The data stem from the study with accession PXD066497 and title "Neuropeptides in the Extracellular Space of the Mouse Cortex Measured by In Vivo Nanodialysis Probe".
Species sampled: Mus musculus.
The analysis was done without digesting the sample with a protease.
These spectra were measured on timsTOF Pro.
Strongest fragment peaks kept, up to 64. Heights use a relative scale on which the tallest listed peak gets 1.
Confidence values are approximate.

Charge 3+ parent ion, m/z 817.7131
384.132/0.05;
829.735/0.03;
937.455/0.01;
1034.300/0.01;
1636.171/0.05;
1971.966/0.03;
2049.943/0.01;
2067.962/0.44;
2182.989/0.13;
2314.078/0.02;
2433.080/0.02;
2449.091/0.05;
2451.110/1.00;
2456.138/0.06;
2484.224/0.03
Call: HMDPPPAPMQDRSPSPRHPDVS
Confidence: 0.60
Precursor neutral mass: 2450.117 Da
Explained peaks:
* 384.132 = b3
* 937.455 = y17++
* 2067.962 = y19
* 2182.989 = y20
* 2314.078 = y21
* 2451.110 = p